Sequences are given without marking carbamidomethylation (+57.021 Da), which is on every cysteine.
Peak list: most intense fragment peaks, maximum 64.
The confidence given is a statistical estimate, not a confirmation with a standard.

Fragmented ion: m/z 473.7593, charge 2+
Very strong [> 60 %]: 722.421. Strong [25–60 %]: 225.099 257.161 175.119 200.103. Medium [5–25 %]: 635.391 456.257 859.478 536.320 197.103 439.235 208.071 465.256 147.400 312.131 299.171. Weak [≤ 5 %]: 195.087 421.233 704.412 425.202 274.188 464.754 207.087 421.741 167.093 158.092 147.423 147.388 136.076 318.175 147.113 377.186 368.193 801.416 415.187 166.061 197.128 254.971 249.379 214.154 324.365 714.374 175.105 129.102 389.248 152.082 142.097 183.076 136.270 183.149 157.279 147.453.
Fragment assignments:
y1-NH3: 158.09
y1: 175.12
a2: 197.10
b2-H2O: 207.09
b2: 225.10
b3: 312.13
y3: 389.25
precursor-H2O^2: 464.75
y4: 536.32
y5: 635.39
y6-H2O: 704.41
y6: 722.42
y7: 859.48
Sequence: SHSVFTIR
Estimated probability: 99%
Other possibilities: none
Modified residues: none | Molecular formula: C42H67N13O12 | Calculated monoisotopic mass: 945.5032 Da | Precursor error: +0.9 ppm | Share of listed intensity explained: 56% | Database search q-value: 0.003 | Measured neutral mass: 945.504 Da | Stretches of unproven order: T6-I7

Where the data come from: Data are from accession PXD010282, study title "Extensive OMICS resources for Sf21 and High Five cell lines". The study's record names Spodoptera frugiperda and Trichoplusia ni. Experimental condition: strain: High Five; material: cells; extract: tryptic peptides, high pH reversed-phase prefractionated; method: MaxQuant Andromeda peak list, HCD FTMS. The proteins were cleaved with trypsin. Note that fragments of known charge are reported as if singly charged.